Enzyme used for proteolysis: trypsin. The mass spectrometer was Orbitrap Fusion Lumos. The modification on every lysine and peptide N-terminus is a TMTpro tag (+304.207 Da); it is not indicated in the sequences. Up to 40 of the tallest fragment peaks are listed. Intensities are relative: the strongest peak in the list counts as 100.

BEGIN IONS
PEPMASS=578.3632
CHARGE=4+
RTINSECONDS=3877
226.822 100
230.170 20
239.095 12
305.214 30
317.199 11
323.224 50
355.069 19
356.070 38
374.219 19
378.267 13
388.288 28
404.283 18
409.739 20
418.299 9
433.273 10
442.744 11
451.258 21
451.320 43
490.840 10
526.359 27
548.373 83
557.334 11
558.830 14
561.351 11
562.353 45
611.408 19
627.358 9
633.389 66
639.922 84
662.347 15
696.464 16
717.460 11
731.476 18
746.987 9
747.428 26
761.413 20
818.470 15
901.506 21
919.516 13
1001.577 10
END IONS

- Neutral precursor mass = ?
  From (m/z − 1.00728) × 4 we get 2309.424 Da.

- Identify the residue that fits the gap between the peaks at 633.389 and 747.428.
  They sit 114.039 apart, and that matches asparagine (N) (residue mass 114.043).

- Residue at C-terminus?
  K, lysine.

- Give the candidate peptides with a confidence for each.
  VSAANATLGGLAKPK
Chance of being right: 99%

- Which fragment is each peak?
  y1 451.32, y2 548.37, y3++ 490.84, y4++ 526.36, y6++ 611.41, y7++ 639.92, y8++ 696.46, y9++ 746.99, b1 404.28, b3 562.35, b4 633.39, b5 747.43, b6 818.47, b7 919.52, b7-H2O 901.51, intact tag 305.21

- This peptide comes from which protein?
  Porin (Bd0574, Q6MQA4), residues 332 to 346.

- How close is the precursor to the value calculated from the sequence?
  The calculated m/z comes out at 578.3636, for an error of -0.7 ppm.